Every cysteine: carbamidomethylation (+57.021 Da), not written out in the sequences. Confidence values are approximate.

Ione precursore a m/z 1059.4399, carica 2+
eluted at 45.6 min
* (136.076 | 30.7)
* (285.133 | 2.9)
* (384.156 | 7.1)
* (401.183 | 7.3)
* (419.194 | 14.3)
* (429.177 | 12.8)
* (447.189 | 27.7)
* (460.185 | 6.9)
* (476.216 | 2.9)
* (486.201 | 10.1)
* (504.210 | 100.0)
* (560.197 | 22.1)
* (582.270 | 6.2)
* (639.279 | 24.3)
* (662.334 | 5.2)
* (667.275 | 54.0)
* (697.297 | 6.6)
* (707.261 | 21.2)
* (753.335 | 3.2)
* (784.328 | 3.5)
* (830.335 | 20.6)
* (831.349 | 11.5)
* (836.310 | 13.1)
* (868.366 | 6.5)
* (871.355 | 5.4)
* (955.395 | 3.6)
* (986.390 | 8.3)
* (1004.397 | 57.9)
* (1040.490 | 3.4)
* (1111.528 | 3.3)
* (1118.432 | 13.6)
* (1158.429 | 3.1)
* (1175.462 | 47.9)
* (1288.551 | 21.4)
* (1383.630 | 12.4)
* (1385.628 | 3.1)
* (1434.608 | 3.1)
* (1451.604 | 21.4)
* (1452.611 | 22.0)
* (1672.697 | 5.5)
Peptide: [Gln->pyro-Glu]-QATYGYYLGNPAEFHDSSD (high, 99%)
Precursor mass error: +0.1 ppm
Bond coverage: 10 of 18
From protein: Reticulocalbin-1 (RCN1, Q15293)
Position in protein: 142-160
Neutral mass: 2116.865 Da
Assigned peaks:
- y5, 560.197
- y6, 707.261
- y7, 836.310
- y9, 1004.397
- y10, 1118.432
- y11, 1175.462
- y12, 1288.551
- y13, 1451.604
- b4, 447.189
- b5, 504.210
- b6, 667.275
- b7, 830.335
- y9-18, 986.390
- y11-17, 1158.429
- b4-18, 429.177
- b5-18, 486.201
- a4, 419.194
- a5, 476.216
- a6, 639.279
- FH internal, 285.133
- YGY internal, 384.156
- PAEFH internal, 582.270
- PAEFHD internal, 697.297
- imm. Y, 136.076
- y13 iso1, 1452.611

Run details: Biological source: Homo sapiens. Peptides were fragmented with HCD.